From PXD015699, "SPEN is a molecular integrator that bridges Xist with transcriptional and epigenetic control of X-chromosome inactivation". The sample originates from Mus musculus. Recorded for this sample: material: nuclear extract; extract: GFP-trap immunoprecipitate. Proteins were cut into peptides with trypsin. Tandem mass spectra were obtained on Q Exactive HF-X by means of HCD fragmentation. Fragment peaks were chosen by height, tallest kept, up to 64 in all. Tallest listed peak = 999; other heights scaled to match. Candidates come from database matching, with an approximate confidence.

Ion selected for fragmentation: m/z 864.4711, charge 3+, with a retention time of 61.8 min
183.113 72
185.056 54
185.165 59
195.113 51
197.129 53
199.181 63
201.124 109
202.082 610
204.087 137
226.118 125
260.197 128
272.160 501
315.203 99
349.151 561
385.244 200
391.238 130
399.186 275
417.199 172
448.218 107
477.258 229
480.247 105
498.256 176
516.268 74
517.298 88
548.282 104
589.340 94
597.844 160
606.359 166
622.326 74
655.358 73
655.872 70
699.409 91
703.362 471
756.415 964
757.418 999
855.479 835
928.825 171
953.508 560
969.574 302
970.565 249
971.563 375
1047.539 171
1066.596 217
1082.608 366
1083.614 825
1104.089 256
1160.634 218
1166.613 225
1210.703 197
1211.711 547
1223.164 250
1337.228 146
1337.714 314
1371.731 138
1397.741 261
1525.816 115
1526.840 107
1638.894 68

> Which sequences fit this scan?
#1 SALIIEQRELEDKIHLGEEQLK (98%)

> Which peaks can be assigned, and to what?
953.508: y8; 272.160: b3; 703.362: y6; 1397.741: b12; 1104.089: y18^2; 1223.164: b21^2; 477.258: y8^2; 1166.613: b20^2; 1160.634: y19^2; 1066.596: y9; 385.244: b4; 1047.539: y17^2; 597.844: y10^2; 260.197: y2; 1525.816: b13; 589.340: y10-17^2; 517.298: y4; 655.358: y11^2; 1638.894: b14
Further peaks fit a co-eluting peptide: VTESVKNIVPGWLQR (2+), giving 201.124: b2; 417.199: b4; 516.268: b5; 756.415: y6; 855.479: y7; 1082.608: y9; 1210.703: y10